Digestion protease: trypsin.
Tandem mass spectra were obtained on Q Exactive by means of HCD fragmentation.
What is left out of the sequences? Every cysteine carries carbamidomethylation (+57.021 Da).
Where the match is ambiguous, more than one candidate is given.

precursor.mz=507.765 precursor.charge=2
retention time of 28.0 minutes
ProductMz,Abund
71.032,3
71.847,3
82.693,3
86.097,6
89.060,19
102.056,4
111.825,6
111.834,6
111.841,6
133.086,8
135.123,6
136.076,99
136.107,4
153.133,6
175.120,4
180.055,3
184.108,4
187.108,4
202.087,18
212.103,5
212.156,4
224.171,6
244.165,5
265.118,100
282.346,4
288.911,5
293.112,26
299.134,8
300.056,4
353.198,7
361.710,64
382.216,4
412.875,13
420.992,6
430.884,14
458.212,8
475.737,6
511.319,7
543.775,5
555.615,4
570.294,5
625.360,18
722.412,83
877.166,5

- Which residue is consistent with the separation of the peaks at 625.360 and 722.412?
  The residue mass of proline (P) is 97.053, which matches the gap of 97.052.

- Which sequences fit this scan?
  YEPNSSLAK(+6.02) - confident

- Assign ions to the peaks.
  - 86.097: imm L/I
- 102.056: imm E
- 135.123: y1-18
- 136.076: imm Y
- 136.107: y1-17
- 153.133: y1
- 184.108: internal-PN-28
- 212.103: internal-PN
- 224.171: y2
- 265.118: a2
- 293.112: b2
- 299.134: internal-PNS
- 353.198: y7-17^2
- 361.710: y7^2
- 511.319: y5
- 625.360: y6
- 722.412: y7

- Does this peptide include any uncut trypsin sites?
  Zero.